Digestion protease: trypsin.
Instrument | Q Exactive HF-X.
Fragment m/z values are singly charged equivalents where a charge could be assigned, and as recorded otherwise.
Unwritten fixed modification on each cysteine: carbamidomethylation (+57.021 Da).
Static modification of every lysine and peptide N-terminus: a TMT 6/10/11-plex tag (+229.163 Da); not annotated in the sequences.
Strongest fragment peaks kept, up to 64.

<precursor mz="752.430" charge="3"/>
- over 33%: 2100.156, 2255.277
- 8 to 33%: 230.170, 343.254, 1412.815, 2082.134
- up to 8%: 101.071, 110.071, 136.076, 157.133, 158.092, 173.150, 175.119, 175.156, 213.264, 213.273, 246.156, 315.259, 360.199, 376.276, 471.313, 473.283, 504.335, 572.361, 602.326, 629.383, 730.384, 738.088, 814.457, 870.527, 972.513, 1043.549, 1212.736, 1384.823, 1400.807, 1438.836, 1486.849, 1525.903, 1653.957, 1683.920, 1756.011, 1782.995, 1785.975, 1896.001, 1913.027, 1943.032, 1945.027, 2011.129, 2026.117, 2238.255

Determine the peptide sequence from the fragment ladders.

Precursor m/z 752.430 at 3+ works out to 2254.268 Da neutral mass.

y series, read from the C-terminus, beginning at water plus a proton (19.018):
y1 175.119: +156.101 = R
y2 246.156: +71.037 = A
y3 360.199: +114.043 = N
y4 473.283: +113.084 = L/I
y5 602.326: +129.043 = E
y6 730.384: +128.058 = Q
y8 972.513: +242.129 = possibly E + L/I (order not shown)
y9 1043.549: +71.036 = A
y10 1400.807: +357.258 = K(+229.16)
y 1683.920: +283.113 = possibly P + W (order not shown)
y 1913.027: +229.107 = possibly Q + T (order not shown)
Step from the last y ion to MH+: 342.25 = L/I with the terminal +229.16

b series from the N-terminal end, starting value H+ (1.007):
b1 343.254: +342.247 = L/I with the terminal +229.16
b2 471.313: +128.059 = Q
b3 572.361: +101.048 = T
b4 629.383: +57.022 = G
b 1212.736: +583.353 = a stretch that the mass alone does not identify
b 1412.815: +200.079 = possibly A + E (order not shown)
b 1525.903: +113.088 = L/I
b 1653.957: +128.054 = Q
b 1782.995: +129.038 = E

b 629.383 plus y 1400.807 differs from the neutral mass plus two protons by 226.09 = possibly E + P (order not shown)
b 1412.815 plus y 972.513 differs from the neutral mass plus two protons by 129.05 = E

These singly charged ions give only part of the sequence: LQTG{226.09}KAELQELNAR. L stands for leucine or isoleucine, which have the same mass.

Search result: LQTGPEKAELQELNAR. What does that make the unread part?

- PE: calculated 226.095, observed 226.09
The peptide's calculated mass is 2254.269 Da.

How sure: almost certain
Assigned peaks: 101.071 = immonium Q, 158.092 = y1-NH3, 175.119 = y1, 230.170 = intact tag, 246.156 = y2, 315.259 = a1, 343.254 = b1, 360.199 = y3, 471.313 = b2, 473.283 = y4, 572.361 = b3, 602.326 = y5, 629.383 = b4, 730.384 = y6, 972.513 = y8, 1043.549 = y9, 1212.736 = b7, 1384.823 = a9, 1400.807 = y10, 1412.815 = b9, 1525.903 = b10, 1653.957 = b11, 1683.920 = y13, 1782.995 = b12, 1896.001 = y15-NH3, 1913.027 = y15, 2255.277 = precursor